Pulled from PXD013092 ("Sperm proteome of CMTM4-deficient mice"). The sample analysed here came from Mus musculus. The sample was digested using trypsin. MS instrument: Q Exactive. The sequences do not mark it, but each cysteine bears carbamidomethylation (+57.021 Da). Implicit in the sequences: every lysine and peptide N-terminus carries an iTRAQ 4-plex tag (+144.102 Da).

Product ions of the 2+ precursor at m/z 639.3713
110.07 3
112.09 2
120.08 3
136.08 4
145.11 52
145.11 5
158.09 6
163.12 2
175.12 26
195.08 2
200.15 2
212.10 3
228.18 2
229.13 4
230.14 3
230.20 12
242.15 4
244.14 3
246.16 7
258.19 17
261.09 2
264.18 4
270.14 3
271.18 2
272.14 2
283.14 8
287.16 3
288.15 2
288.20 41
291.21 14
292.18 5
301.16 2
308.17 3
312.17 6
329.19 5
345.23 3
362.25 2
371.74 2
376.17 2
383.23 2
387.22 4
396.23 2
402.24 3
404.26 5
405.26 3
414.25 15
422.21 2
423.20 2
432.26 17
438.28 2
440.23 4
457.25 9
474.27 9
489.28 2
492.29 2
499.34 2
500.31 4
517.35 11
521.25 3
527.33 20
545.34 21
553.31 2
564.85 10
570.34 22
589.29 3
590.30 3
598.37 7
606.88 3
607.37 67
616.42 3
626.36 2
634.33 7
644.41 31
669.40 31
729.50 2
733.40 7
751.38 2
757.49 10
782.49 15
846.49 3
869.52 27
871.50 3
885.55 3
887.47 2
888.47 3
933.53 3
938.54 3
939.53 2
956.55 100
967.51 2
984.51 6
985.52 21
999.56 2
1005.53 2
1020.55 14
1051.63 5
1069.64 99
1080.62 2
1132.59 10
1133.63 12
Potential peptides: {"LSSLVIQM[+15.9949]AR": 0.99}
Mods: oxidation on M8 | Calculated monoisotopic mass: 1276.7295 Da | Mass error: -1.1 ppm | Share of listed intensity explained: 61% | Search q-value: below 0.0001 | Order not fixed by the main ion series: none
Fragment assignments:
112.09: imm(R-NH3)
145.11: cleaved tag
158.09: y(1)-NH3
175.12: y(1)
229.13: y(2)-NH3
230.20: a(1)
246.16: y(2)
258.19: b(1)
270.14: SSL-H2O internal
288.15: SSL internal
329.19: y(3)-CH4SO
345.23: b(2)
376.17: y(3)-NH3
387.22: SSLV internal
404.26: a(3)
414.25: b(3)-H2O
432.26: b(3)
457.25: y(4)-CH4SO
517.35: a(4)
521.25: y(4)
527.33: b(4)-H2O
545.34: b(4)
570.34: y(5)-CH4SO
607.37: prec-CH4SO(2+)
616.42: a(5)
634.33: y(5)
644.41: b(5)
669.40: y(6)-CH4SO
729.50: a(6)
733.40: y(6)
757.49: b(6)
782.49: y(7)-CH4SO
846.49: y(7)
869.52: y(8)-CH4SO
885.55: b(7)
933.53: y(8)
956.55: y(9)-CH4SO
1020.55: y(9)